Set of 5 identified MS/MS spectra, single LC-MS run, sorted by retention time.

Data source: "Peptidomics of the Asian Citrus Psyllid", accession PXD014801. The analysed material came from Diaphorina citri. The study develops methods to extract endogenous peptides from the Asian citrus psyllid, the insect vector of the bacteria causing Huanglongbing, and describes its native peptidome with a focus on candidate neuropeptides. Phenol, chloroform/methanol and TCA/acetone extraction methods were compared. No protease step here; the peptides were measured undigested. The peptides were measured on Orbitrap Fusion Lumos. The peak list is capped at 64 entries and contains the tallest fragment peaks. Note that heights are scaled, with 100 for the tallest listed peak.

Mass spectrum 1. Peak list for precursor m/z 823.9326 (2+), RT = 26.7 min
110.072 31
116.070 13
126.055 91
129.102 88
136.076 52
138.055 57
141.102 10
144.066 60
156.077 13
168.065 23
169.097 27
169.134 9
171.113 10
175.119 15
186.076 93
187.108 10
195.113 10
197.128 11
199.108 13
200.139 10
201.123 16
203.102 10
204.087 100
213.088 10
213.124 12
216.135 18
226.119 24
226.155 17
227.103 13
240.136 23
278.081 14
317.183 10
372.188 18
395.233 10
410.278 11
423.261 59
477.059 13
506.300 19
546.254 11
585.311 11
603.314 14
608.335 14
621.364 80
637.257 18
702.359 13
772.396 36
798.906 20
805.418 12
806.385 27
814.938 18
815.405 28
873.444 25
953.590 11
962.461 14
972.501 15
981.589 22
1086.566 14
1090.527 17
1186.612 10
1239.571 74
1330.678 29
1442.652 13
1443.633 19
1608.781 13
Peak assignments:
175.119 → y1
199.108 → b2-17
216.135 → b2
317.183 → b3
772.396 → y7
873.444 → y8
1330.678 → y12
Candidate: SKTPFNVTPGSEQVR
Posterior probability: 90%
Precursor mass error: +5.0 ppm
Neutral mass: 1645.851 Da
Order not shown by the fragments: S1-K2, P4-V7, P9-V14

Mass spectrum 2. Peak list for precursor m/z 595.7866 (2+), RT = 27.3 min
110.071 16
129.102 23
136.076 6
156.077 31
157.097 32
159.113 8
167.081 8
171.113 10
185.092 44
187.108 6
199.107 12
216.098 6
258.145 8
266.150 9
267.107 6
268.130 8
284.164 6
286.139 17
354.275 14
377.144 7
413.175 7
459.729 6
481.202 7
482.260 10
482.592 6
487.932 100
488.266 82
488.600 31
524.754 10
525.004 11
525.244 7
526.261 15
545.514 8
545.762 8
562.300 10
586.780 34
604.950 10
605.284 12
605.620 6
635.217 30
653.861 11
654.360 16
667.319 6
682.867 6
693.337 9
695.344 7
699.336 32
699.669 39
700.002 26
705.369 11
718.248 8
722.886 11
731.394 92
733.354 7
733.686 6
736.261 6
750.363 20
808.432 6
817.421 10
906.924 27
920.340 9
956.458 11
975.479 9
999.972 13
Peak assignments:
129.102 → y1-18
216.098 → b2
459.729 → y10^2
481.202 → b6-17
562.300 → y6
586.780 → p-18^2
693.337 → y7
750.363 → y8
975.479 → y11
Candidate: QSGPAGMGMGGLK
Posterior probability: 90%
Precursor mass error: +0.2 ppm
Neutral mass: 1189.559 Da
Order not shown by the fragments: Q1-S2, P4-A5, G8-K13

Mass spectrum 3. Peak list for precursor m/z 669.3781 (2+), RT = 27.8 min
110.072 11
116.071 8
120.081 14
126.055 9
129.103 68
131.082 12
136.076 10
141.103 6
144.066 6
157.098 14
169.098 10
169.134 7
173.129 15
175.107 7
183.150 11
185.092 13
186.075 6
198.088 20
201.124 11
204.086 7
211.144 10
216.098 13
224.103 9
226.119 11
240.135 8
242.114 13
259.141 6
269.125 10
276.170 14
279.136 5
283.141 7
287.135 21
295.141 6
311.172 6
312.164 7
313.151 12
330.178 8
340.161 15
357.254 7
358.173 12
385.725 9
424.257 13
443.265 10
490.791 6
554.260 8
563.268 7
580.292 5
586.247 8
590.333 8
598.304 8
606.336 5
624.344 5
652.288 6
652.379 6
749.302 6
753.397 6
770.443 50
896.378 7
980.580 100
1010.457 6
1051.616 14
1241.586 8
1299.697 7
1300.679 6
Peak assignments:
129.103 → y1-18
198.088 → b3-18
216.098 → b3
240.135 → int(AAP)
259.141 → a4
269.125 → b4-18
287.135 → b4
295.141 → int(PQS-18)
311.172 → int(AAAP)
313.151 → int(PQS)
330.178 → a5
340.161 → b5-18
357.254 → y3
358.173 → b5
385.725 → y7^2
490.791 → y9^2
770.443 → y7
980.580 → y9
1051.616 → y10
Candidate: GSAAAPLPQSTPLK
Posterior probability: 90%
Precursor mass error: +4.9 ppm
Neutral mass: 1336.742 Da
Order not shown by the fragments: G1-A3, P6-L7, P8-T11, P12-K14

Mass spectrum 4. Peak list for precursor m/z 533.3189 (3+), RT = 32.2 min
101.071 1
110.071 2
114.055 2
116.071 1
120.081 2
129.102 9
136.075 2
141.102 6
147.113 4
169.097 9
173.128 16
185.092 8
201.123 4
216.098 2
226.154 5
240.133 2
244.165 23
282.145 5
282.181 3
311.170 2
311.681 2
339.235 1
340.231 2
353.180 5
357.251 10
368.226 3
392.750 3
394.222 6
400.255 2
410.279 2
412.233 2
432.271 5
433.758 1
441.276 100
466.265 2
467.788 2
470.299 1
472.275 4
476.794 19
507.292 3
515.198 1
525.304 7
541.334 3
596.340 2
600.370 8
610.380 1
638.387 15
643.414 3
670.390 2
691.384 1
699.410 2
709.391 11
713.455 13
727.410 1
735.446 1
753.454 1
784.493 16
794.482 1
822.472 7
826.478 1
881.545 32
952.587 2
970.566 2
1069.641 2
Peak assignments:
129.102 → y1-18
147.113 → y1
173.128 → a2
201.123 → b2
226.154 → y2-18
244.165 → y2
643.414 → y6
699.410 → y13^2
970.566 → y9
1069.641 → y10
Candidate: TVNTIVNNVATKVPK
Posterior probability: 90%
Precursor mass error: +9.4 ppm
Neutral mass: 1596.935 Da
Order not shown by the fragments: T1-V2, N3-I5, N7-V9, A10-V13

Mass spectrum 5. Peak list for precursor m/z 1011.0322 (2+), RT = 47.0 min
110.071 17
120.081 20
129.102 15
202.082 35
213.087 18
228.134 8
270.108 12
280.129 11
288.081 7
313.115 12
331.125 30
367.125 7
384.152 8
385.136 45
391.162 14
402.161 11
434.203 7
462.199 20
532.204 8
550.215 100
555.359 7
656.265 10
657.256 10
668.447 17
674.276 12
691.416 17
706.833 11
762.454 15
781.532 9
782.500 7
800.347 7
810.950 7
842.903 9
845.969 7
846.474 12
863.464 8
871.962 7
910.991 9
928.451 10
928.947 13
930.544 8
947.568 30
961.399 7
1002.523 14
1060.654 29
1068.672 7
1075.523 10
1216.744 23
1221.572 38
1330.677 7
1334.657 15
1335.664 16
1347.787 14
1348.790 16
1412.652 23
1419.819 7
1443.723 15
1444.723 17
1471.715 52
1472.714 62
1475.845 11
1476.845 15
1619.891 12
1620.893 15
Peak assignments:
120.081 → imm. F
202.082 → b2
280.129 → y2
313.115 → b3-18
331.125 → b3
384.152 → b4-18
385.136 → b4-17
402.161 → b4
656.265 → b8-18
657.256 → b8-17
674.276 → b8
691.416 → y6
762.454 → y7
845.969 → y18^2
846.474 → y18^2 M+1
930.544 → y9-17
947.568 → y9
961.399 → b11
1002.523 → p-17^2
1060.654 → y10
1216.744 → y12
1347.787 → y13
1348.790 → y13 M+1
1475.845 → y15
1476.845 → y15 M+1
1619.891 → y17
1620.893 → y17 M+1
Candidate: NSEAGSGAMGVLGKAKGLLNF
Posterior probability: 99%
Precursor mass error: +4.3 ppm
Neutral mass: 2020.050 Da
Order not shown by the fragments: N1-S2, G5-S6, G7-A8, G10-V11, G13-K14, K16-L19, N20-F21
Apparently also in the isolation window: DAFGAFPPRFDLHPDGDF (2+, m/z 1010.96): b4 391.162, b5 462.199, y5 550.215, b11 1221.572, b12 1334.657, y12 1412.652, b13 1471.715